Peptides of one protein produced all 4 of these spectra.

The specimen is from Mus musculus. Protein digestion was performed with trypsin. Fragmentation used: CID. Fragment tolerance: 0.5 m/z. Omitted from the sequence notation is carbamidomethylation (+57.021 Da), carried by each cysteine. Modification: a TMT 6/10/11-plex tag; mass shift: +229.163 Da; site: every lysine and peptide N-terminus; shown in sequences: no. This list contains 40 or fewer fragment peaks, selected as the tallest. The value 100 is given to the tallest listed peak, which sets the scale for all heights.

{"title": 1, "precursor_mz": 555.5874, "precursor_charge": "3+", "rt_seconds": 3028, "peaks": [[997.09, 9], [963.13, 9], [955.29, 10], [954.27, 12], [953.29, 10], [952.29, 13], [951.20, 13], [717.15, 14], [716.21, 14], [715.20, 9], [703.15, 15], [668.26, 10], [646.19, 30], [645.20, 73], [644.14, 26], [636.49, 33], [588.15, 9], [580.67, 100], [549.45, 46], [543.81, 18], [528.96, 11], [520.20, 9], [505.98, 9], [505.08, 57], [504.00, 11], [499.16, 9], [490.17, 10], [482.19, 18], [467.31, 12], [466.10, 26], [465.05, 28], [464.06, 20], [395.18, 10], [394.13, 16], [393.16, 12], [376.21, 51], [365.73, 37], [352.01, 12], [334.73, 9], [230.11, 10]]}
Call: CDMCSNYEK - 0.95
Peaks accounted for: 334.73 (y3^2), 376.21 (y1), 490.17 (b6-H2O^2), 499.16 (b6^2), 505.08 (b2 or y2), 549.45 (precursor-H2O^3), 580.67 (y7^2 or b7^2), 645.20 (b8^2), 668.26 (y3), 997.09 (b6)

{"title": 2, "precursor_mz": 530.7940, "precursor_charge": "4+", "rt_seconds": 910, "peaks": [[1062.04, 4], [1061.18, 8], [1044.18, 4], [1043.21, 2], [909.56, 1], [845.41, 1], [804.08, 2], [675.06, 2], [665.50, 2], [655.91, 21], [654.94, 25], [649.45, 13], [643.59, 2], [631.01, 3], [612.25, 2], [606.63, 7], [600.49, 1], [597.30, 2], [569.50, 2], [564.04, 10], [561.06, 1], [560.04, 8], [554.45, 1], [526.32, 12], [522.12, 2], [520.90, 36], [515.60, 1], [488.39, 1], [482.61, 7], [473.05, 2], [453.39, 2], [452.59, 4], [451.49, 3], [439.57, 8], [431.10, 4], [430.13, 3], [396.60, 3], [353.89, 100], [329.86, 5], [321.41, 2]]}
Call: KKDQEEDEQQR - 0.99
Peaks accounted for: 353.89 (b3^3), 431.10 (y3), 439.57 (b5^3), 482.61 (b6^3), 520.90 (b7^3), 526.32 (precursor-H2O^4), 560.04 (y4), 561.06 (y4 M+1), 564.04 (b8^3), 606.63 (b9^3), 649.45 (b10^3), 675.06 (y5), 1043.21 (y8-H2O), 1044.18 (y8-NH3), 1061.18 (y8), 1062.04 (y8 M+1)

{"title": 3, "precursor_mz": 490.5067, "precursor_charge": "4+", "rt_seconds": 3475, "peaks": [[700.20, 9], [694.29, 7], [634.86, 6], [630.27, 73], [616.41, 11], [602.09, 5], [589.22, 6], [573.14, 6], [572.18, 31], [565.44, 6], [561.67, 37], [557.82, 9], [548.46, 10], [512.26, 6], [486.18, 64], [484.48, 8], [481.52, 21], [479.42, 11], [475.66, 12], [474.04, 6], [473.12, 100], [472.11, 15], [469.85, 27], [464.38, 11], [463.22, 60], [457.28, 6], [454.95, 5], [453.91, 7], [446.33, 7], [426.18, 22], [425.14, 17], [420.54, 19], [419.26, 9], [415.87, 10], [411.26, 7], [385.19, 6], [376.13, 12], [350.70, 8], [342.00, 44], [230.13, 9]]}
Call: ETVRDYEHQFHLR - 0.95
Peaks accounted for: 350.70 (y5^2), 415.87 (b5^2 or y9^3), 419.26 (y6^2), 420.54 (b8^3), 425.14 (y3), 463.22 (b9^3), 486.18 (precursor-H2O^4), 561.67 (b7^2), 565.44 (y8^2), 572.18 (y4), 573.14 (y4 M+1), 630.27 (b8^2), 694.29 (b9^2), 700.20 (y5)

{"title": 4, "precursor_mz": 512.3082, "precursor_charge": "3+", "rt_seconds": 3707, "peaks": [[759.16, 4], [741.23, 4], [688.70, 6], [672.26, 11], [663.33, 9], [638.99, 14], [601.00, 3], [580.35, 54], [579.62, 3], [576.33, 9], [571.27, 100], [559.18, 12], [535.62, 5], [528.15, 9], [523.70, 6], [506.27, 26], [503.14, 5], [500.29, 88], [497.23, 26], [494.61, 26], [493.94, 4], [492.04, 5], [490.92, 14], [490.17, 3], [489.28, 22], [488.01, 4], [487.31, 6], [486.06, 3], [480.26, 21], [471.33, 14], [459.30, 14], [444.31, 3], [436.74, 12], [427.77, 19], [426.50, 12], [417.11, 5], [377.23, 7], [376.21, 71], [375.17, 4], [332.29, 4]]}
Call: EEIASISSLK - 0.99
Peaks accounted for: 332.29 (y4^2), 376.21 (y1), 377.23 (y1 M+1), 427.77 (b6-H2O^2), 436.74 (b6^2), 471.33 (y2-H2O or b7-H2O^2), 480.26 (b7^2), 489.28 (y2), 490.17 (y2 M+1), 506.27 (precursor-H2O^3), 523.70 (b8^2), 571.27 (b9-H2O^2), 576.33 (y3), 580.35 (b9^2), 663.33 (y4), 672.26 (b4)

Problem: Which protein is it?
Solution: Rab GTPase-binding effector protein 1 (Rabep1, O35551).

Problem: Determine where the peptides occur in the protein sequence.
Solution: ETVRDYEHQFHLR (123-135), KKDQEEDEQQR (318-328), CDMCSNYEK (533-541), EEIASISSLK (736-745).

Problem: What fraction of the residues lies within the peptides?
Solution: Of 862 residues, they cover 43 (5%).